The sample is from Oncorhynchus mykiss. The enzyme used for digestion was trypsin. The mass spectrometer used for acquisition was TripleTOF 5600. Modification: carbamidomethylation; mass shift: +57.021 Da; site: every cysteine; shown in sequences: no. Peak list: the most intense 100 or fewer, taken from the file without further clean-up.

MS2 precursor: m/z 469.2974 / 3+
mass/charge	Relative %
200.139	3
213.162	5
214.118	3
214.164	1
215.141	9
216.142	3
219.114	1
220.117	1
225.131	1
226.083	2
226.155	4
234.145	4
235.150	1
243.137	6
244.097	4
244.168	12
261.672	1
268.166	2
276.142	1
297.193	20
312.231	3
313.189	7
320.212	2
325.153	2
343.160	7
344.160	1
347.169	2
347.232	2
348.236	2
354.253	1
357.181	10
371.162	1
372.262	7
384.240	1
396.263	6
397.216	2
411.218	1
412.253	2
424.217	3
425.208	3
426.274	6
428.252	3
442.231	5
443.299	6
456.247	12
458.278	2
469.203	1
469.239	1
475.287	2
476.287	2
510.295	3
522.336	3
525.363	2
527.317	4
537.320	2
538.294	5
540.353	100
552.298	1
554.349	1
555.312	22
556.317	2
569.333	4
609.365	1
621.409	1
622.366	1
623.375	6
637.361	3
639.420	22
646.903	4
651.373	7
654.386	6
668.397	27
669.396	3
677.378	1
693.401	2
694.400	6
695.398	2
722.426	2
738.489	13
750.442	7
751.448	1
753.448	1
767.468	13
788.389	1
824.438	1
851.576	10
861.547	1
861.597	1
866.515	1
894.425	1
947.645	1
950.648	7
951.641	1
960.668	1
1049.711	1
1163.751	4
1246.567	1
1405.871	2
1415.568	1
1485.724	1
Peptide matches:
- IENVVLVVPAKPK - 0.99
Molecular formula: C66H116N16O17
Precursor mass error: -0.0 ppm
Share of listed intensity explained: 80%
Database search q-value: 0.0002
Observed mass: 1404.870 Da
Residues whose order the peaks leave open: P12-K13
Identified fragments:
200.139 → AK internal
213.162 → VL internal
214.118 → NV internal
214.164 → VL internal iso1
215.141 → a2
216.142 → a2 iso1
226.155 → y2-H2O
243.137 → b2
244.168 → y2
268.166 → VPA internal
297.193 → PAK internal
312.231 → VVL internal
313.189 → NVV internal
320.212 → y6²⁺
325.153 → ENV-H2O internal
343.160 → ENV internal
354.253 → y3-H2O
357.181 → b3
372.262 → y3
396.263 → VPAK internal
426.274 → y4-NH3
428.252 → a4
442.231 → ENVV internal
443.299 → y4
456.247 → b4
525.363 → y10²⁺
527.317 → a5
538.294 → b5-NH3
540.353 → y5
555.312 → b5
556.317 → b5 iso1
639.420 → y6
646.903 → y12²⁺
651.373 → b6-NH3
668.397 → b6
669.396 → b6 iso1
738.489 → y7
750.442 → b7-NH3
751.448 → b7-NH3 iso1
767.468 → b7
851.576 → y8
950.648 → y9
1049.711 → y10
1163.751 → y11